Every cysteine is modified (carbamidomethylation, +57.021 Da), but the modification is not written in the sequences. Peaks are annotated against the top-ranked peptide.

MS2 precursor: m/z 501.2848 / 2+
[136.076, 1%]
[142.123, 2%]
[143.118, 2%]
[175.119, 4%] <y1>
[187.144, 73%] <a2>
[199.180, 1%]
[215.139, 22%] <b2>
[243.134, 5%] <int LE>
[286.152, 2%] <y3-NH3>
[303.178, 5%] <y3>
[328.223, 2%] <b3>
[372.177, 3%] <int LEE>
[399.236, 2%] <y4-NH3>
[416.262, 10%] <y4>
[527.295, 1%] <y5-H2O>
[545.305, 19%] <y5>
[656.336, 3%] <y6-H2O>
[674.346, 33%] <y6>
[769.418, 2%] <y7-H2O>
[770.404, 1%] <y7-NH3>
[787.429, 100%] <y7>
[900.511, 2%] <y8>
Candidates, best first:
1. TILEELGAR | 99%
Theoretical neutral mass: 1000.5553 Da
Protein match: UDP-glucuronosyltransferase 2A3 (Ugt2a3, Q8BWQ1)
Taxon: Mus musculus
Neutral mass: 1000.555 Da
Residues whose order the peaks leave open: G7-A8

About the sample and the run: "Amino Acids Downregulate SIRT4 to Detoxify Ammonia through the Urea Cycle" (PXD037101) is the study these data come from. The origin of the sample is Mus musculus. Digest: trypsin. Spectra were recorded on Orbitrap Fusion Lumos using HCD fragmentation.